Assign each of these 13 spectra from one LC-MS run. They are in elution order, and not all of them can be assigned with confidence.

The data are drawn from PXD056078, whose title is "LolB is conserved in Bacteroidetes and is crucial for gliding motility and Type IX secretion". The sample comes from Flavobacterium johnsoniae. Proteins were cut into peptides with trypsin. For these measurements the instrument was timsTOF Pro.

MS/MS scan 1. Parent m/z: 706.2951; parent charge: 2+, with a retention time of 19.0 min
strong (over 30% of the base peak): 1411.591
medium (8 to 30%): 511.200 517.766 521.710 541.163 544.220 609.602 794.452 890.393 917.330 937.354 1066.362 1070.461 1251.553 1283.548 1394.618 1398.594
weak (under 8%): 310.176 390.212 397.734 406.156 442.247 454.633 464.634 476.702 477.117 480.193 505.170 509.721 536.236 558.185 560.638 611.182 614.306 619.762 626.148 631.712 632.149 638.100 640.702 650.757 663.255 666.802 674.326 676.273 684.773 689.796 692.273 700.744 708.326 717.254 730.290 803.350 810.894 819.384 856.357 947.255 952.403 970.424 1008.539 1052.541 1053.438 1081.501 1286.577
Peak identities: [(803.350, "y6"), (890.393, "y7"), (1053.438, "y8"), (1251.553, "y10"), (1411.591, "prec")]
First choice: C[Carbamidomethyl]PTYSYYSQDK
ID confidence: 90%
Elemental formula: C62H86N14O22S; Mass error: -0.4 ppm; Observed mass: 1410.576 Da

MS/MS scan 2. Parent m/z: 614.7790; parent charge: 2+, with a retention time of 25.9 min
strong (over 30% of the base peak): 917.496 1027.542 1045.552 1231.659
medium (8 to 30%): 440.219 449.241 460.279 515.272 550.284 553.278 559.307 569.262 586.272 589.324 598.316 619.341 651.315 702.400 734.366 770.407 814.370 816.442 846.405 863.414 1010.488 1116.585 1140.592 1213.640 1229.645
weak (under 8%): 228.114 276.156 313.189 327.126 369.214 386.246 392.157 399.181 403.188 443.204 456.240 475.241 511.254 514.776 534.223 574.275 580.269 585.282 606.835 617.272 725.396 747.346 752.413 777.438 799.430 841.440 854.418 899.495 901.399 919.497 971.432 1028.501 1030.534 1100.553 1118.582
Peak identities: [(449.241, "y4"), (619.341, "y6"), (734.366, "y7"), (863.414, "y8"), (1010.488, "y9")]
First choice: SMFEDGISSQK
ID confidence: 90%
Elemental formula: C51H81N13O20S; Mass error: -0.6 ppm; Observed mass: 1227.543 Da
Probably co-isolated: LAQTNLEIAEK, charge 2, m/z 615.34; its peaks: y2 276.156, b3 313.189, y4 460.279, y5 589.324, b7 770.407, y8 917.496, y9 1045.552

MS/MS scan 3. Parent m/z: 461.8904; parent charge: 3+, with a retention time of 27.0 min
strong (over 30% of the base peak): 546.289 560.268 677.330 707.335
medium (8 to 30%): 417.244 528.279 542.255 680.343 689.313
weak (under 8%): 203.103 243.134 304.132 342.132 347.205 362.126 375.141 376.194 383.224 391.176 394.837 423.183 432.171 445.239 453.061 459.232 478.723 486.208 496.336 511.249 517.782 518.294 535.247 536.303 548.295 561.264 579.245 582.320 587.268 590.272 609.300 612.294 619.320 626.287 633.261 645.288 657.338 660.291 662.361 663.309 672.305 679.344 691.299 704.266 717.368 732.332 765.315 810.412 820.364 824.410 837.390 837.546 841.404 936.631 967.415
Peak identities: [(417.244, "y3"), (546.289, "y4"), (677.330, "y5"), (824.410, "y6"), (445.239, "b5"), (560.268, "b6"), (707.335, "b7"), (967.415, "b9"), (528.279, "y4-H2O"), (660.291, "y5-NH3"), (542.255, "b6-H2O"), (689.313, "b7-H2O"), (820.364, "b8-H2O"), (679.344, "a7"), (243.134, "int. EI")]
First choice: KGATSDFMEIER
ID confidence: 90%
Elemental formula: C58H94N16O21S; Mass error: -0.5 ppm; Observed mass: 1382.649 Da

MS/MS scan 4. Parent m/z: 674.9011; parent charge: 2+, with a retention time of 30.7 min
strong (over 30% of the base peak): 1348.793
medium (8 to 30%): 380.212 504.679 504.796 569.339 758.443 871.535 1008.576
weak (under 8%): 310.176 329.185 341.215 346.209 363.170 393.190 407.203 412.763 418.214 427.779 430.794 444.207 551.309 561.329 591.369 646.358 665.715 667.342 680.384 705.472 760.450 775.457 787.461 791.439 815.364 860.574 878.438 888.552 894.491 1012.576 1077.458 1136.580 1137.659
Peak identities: [(346.209, "y3"), (758.443, "y7"), (871.535, "y8"), (1008.576, "y9"), (504.796, "y9++"), (341.215, "b3"), (591.369, "b5"), (888.552, "b8"), (329.185, "y3-NH3"), (444.207, "y4-NH3"), (860.574, "a8"), (1348.793, "prec")]
First choice: IVQHLLALDQAK
ID confidence: 90%
Elemental formula: C61H105N17O17; Mass error: +0.2 ppm; Observed mass: 1347.788 Da

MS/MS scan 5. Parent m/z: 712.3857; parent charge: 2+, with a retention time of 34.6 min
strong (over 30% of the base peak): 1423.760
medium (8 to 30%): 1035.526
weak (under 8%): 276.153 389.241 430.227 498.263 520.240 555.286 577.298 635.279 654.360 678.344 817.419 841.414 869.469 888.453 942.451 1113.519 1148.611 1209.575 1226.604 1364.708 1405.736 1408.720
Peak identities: [(276.153, "y2"), (389.241, "y3"), (869.469, "y7"), (555.286, "b5"), (654.360, "b6"), (817.419, "b7"), (888.453, "b8"), (1035.526, "b9"), (1148.611, "b10"), (577.298, "y10-NH3++"), (1423.760, "prec")]
First choice: RPVSDVYAFIEK
ID confidence: 99%
Elemental formula: C66H102N16O19; Mass error: +4.3 ppm; Observed mass: 1422.757 Da

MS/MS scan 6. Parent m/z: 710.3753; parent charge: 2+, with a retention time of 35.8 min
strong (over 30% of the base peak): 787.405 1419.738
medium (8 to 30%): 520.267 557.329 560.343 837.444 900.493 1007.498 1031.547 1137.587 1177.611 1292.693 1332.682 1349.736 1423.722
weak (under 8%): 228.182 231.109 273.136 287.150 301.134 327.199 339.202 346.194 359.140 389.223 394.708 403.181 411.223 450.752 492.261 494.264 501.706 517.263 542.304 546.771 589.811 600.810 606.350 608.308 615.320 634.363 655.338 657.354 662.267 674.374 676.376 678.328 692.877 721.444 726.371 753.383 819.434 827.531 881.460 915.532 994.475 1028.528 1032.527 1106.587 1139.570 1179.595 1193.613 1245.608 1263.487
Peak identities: [(787.405, "y7"), (900.493, "y8"), (450.752, "y8++"), (1031.547, "y9"), (589.811, "y10++"), (389.223, "b4"), (520.267, "b5"), (1245.608, "b12")]
First choice: AGIFMLPTGNKDR
ID confidence: 90%
Elemental formula: C62H102N18O18S; Mass error: +1.4 ppm; Observed mass: 1418.736 Da

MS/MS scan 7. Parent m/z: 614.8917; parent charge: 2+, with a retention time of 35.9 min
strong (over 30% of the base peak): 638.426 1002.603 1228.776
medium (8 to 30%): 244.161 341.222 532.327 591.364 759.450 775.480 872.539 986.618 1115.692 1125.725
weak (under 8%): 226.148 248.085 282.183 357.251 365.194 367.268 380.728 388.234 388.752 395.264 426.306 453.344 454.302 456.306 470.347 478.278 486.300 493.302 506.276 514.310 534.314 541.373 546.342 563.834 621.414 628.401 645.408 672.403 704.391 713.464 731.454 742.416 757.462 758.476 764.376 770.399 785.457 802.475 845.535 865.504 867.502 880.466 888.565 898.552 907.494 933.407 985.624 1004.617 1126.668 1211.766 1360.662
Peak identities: [(244.161, "y2"), (357.251, "y3"), (541.373, "y5"), (638.426, "y6"), (775.480, "y7"), (888.565, "y8"), (1002.603, "y9"), (1115.692, "y10"), (341.222, "b3"), (454.302, "b4"), (591.364, "b5"), (759.450, "b7"), (872.539, "b8"), (985.624, "b9"), (493.302, "y9-NH3++"), (742.416, "b7-NH3"), (426.306, "a4"), (731.454, "a7"), (1228.776, "prec"), (282.183, "int. PAL"), (365.194, "int. NIH"), (395.264, "int. PALL"), (478.278, "int. INIH")]
First choice: IINIHPALLPK
ID confidence: 99%
Elemental formula: C59H101N15O13; Mass error: -1.2 ppm; Observed mass: 1227.769 Da

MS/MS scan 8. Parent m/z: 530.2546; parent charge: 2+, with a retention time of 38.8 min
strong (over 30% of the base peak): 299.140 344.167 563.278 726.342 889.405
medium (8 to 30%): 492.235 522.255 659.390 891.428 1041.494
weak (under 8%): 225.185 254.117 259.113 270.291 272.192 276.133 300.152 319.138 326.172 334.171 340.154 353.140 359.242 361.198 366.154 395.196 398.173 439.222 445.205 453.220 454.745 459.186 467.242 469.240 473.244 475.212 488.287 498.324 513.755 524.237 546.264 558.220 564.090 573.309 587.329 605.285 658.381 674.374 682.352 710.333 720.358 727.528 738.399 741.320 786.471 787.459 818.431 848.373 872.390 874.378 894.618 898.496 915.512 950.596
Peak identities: [(361.198, "y2"), (492.235, "y3"), (563.278, "y4"), (726.342, "y5"), (889.405, "y6"), (445.205, "y6++"), (334.171, "b3"), (344.167, "y2-NH3"), (475.212, "y3-NH3"), (872.390, "y6-NH3"), (398.173, "int. YYA")]
First choice: GLYYAMWR
ID confidence: 99%
Elemental formula: C51H70N12O11S; Mass error: -5.8 ppm; Observed mass: 1058.495 Da

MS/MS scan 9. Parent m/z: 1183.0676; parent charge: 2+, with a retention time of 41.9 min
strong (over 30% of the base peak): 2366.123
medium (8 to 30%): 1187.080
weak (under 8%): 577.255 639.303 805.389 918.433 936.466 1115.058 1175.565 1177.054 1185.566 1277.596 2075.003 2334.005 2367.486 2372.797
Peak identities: [(805.389, "y6"), (1277.596, "y10"), (639.303, "y10++"), (577.255, "b5"), (918.433, "b8")]
First choice: YQEGVNQVAVMQNVWNQTEK
ID confidence: 60%
Observed mass: 2364.121 Da

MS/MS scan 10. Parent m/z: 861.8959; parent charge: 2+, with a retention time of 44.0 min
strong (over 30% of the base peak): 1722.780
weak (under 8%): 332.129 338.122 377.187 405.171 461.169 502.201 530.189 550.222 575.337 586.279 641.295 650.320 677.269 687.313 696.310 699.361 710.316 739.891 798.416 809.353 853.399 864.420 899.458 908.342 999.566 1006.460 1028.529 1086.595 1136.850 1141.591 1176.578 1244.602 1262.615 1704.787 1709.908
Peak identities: [(586.279, "y5"), (699.361, "y6"), (798.416, "y7"), (1028.529, "y9"), (1262.615, "y11"), (332.129, "b3"), (461.169, "b4"), (1244.602, "y11-H2O"), (530.189, "b5-H2O"), (677.269, "b6-H2O"), (908.342, "b8-NH3"), (1722.780, "prec")]
First choice: [Gln->pyro-Glu]-QGYESFETVLHNGMK
ID confidence: 90%
Elemental formula: C76H111N19O25S; Mass error: +3.1 ppm; Observed mass: 1721.777 Da

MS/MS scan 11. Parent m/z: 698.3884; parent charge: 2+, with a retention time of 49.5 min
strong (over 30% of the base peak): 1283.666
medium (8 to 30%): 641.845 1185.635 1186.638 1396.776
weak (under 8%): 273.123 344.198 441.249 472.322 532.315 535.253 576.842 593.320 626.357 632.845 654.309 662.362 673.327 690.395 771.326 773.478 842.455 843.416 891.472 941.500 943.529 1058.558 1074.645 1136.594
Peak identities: [(532.315, "y5"), (842.455, "y7"), (941.500, "y8"), (1185.635, "y10"), (593.320, "y10++"), (641.845, "y11++"), (1136.594, "b10"), (662.362, "y6-NH3"), (632.845, "y11-H2O++"), (273.123, "int. GNT"), (344.198, "int. PFV"), (441.249, "int. PPFV"), (1186.638, "y10 M+1")]
First choice: IPPFVYFGNTLK
ID confidence: 99%
Elemental formula: C70H102N14O16; Mass error: +1.7 ppm; Observed mass: 1394.762 Da

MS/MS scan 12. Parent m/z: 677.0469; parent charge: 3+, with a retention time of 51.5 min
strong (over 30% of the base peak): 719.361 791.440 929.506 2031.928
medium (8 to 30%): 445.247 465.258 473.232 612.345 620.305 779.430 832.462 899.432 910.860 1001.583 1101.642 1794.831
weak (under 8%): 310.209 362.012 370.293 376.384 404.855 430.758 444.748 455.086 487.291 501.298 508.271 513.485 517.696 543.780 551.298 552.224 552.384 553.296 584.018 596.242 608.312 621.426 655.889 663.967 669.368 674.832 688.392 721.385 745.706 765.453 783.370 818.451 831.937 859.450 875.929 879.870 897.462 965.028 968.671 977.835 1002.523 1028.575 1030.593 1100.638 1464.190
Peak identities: [(473.232, "y4"), (620.305, "y5"), (719.361, "y6"), (832.462, "y7"), (929.506, "y8"), (465.258, "y8++"), (1028.575, "y9"), (791.440, "b7"), (444.748, "b8++"), (1001.583, "b9"), (501.298, "b9++"), (1100.638, "b10"), (655.889, "b12++"), (310.209, "int. PIV")]
First choice: LAIDHQIPIVPIVFPDNK
ID confidence: 90%
Elemental formula: C96H153N23O25; Mass error: -10.8 ppm; Observed mass: 2028.119 Da

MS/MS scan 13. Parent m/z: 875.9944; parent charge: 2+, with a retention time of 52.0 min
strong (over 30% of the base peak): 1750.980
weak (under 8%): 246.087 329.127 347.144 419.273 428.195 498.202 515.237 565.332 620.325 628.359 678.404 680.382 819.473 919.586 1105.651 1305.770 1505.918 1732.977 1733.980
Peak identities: [(565.332, "y5"), (678.404, "y6"), (919.586, "y8"), (1105.651, "y10"), (1305.770, "y12"), (1505.918, "y14"), (246.087, "b2"), (347.144, "b3"), (329.127, "b3-H2O"), (428.195, "b4-H2O"), (515.237, "b5-H2O")]
First choice: NMTVSLADKIIFSAIK
ID confidence: 90%
Elemental formula: C79H135N19O23S; Mass error: +2.5 ppm; Observed mass: 1749.974 Da